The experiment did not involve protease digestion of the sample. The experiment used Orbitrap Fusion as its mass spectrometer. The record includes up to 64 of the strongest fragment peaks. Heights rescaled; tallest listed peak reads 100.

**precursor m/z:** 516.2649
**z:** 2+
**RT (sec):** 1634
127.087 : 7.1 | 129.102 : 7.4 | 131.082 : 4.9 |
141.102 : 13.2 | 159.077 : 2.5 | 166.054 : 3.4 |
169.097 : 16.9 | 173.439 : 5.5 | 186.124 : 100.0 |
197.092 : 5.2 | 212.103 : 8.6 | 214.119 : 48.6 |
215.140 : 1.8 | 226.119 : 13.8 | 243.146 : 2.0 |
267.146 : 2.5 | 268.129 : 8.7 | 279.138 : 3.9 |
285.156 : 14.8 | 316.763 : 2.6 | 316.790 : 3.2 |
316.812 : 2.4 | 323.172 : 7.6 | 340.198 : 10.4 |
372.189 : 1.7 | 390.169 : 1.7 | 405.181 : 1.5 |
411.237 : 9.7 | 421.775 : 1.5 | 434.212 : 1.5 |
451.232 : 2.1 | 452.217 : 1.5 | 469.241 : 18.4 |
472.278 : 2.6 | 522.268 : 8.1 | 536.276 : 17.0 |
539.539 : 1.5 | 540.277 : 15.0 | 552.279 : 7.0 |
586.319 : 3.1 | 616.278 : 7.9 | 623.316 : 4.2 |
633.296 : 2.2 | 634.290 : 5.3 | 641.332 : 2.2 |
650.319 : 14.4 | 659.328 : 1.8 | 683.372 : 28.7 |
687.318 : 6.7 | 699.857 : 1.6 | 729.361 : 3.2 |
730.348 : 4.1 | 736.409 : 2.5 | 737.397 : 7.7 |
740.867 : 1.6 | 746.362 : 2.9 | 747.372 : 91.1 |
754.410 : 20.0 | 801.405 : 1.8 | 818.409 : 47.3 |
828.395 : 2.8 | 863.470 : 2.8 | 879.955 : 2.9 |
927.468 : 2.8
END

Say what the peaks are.
y2: 279.138
y4: 536.276
y5: 650.319
y6: 747.372
y7: 818.409
b2: 214.119
b3: 285.156
y2-CH4SO: 215.140
y3-H2O: 390.169
y4-CH4SO: 472.278
y5-CH4SO: 586.319
y5-NH3: 633.296
y6-CH4SO: 683.372
y6-H2O: 729.361
y6-NH3: 730.348
y7-CH4SO: 754.410
b2-NH3: 197.092
b3-H2O: 267.146
b3-NH3: 268.129
a2: 186.124
int AP-CO: 141.102
int AP: 169.097
int PN: 212.103
int NK: 243.146
int PNK: 340.198
int NKE: 372.189
int KEM(+15.99): 405.181
int APNK: 411.237
int PNKE: 469.241
int PNKEM(+15.99): 616.278

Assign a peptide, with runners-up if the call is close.
- NVAPNKEM(+15.99)L (99%)

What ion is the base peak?
The ion observed at m/z 186.124 is a2. It represents the first 2 residues (NV), charge 1+, minus CO.

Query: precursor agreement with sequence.
The expected m/z is 516.2631, making the error +3.4 ppm.